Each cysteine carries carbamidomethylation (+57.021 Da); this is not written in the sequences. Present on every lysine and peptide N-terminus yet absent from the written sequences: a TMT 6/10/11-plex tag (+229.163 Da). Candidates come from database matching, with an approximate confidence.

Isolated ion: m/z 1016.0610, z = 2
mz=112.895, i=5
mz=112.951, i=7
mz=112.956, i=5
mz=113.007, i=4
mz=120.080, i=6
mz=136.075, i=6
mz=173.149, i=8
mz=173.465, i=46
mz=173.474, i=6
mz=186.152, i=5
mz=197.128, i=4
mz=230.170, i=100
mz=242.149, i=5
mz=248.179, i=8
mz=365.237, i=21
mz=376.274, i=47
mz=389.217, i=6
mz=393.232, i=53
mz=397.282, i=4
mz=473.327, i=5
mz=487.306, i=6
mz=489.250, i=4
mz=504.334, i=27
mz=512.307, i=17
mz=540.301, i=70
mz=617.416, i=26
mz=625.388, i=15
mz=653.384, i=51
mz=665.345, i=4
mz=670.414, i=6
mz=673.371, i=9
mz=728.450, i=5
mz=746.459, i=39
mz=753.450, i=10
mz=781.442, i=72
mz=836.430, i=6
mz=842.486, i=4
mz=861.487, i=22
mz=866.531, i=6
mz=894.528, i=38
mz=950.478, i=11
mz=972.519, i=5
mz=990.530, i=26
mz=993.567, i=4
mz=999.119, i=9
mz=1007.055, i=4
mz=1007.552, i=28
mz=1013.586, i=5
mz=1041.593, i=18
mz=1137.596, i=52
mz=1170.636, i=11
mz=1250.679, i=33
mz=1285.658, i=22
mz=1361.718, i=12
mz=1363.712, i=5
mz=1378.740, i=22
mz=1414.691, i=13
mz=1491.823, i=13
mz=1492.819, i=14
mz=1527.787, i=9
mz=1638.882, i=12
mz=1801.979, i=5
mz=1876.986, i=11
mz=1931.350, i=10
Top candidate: YFIQLFEDELQK (99%)
Precursor error: -2.7 ppm | Bonds covered: 11 of 11 | Order not shown by the fragments: none
Annotated peaks: 230.17: tag ion | 781.44: b4 | 540.30: b2 | 393.23: b1 | 1137.60: y7 | 653.38: b3 | 376.27: y1 | 746.46: y4 | 894.53: b5 | 1250.68: y8 | 1007.55: precursor-NH3²⁺ | 504.33: y2 | 617.42: y3 | 990.53: y6 | 1285.66: b8 | 861.49: y5 | 1378.74: y9 | 365.24: a1 | 1041.59: b6 | 512.31: a2 | 625.39: a3 | 1492.82: y10 isotope | 1491.82: y10 | 1361.72: y9-NH3 | 1638.88: y11 | 1170.64: b7 | 753.45: a4 | 1527.79: b10 | 389.22: internal FIQ | 120.08: imm F | 866.53: a5 | 487.31: y2-NH3 | 136.08: imm Y | 728.45: y4-H2O | 972.52: y6-H2O | 242.15: internal IQ | 1007.06: precursor-H2O²⁺

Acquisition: organism=Thermochaetoides thermophila. Experimental condition: strain: CGMCC 3.17990; material: mycelium; medium: CCM medium; time: 3 days growth; temperature: 30, 50 and 55 °C mixed in one TMT set; fraction: 17. Enzyme used for proteolysis: trypsin. Precursors were fragmented using HCD; instrument: Q Exactive Plus.